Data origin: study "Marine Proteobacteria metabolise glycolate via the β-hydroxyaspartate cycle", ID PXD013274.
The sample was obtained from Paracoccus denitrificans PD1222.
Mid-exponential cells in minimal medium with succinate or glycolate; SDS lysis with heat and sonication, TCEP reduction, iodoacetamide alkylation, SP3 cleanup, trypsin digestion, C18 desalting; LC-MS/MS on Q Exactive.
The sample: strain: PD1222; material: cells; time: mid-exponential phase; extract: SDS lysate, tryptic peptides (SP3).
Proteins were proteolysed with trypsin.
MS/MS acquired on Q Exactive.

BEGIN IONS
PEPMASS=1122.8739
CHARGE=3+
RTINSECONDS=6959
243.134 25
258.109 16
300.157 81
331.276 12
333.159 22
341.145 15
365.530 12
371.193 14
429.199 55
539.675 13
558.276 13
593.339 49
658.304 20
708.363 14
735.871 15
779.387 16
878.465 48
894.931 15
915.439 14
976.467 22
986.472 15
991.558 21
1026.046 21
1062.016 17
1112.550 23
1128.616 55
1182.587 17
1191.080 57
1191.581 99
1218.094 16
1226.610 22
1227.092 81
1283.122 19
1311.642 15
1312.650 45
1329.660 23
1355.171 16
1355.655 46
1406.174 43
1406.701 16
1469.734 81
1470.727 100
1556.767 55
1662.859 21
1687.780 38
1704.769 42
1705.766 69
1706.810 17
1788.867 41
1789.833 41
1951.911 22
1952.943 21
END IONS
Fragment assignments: 593.339 = y5, 708.363 = y6 +D, 878.465 = y8 +GL, 991.558 = y9 +L, 1128.616 = y10 +H, 1469.734 = y13 +PED, 1556.767 = y14 +S, 1687.780 = y15 +M, 1788.867 = y16 +T, 894.931 = y16^2, 1951.911 = y17 +Y, 976.467 = y17^2, 1191.080 = y22^2, 1226.610 = y23^2 +A, 1283.122 = y24^2 +L, 1311.642 = y25^2 +G, 1355.171 = y26^2 +S, 300.157 = b3 +DAL, 429.199 = b4 +E, 658.304 = b6 +QT, 915.439 = b9 +SGL, 986.472 = b10 +A, 1355.655 = y12-NH3, 1218.094 = y23-NH3^2, 243.134 = internal LE, 258.109 = internal EQ, 371.193 = internal LEQ, 1191.581 = y22^2 M+1, 1470.727 = y13 M+1
Top candidate: DALEQTSGLAGTTGIYTMSPEDHLGLDLSAFR (99%)
Modified residues: none; Monoisotopic mass: 3365.6086 Da; Matched intensity: 64%; Bond coverage: 17 of 31; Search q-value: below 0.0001; From protein: Amino acid/amide ABC transporter substrate-binding protein, HAAT family (Pden_4797, A1BBG4); Species: Paracoccus denitrificans; Neutral mass: 3365.600 Da; Residues whose order the peaks leave open: D1-L3, Q5-T6, G11-I15, P20-D22, G25-L26, L28-R32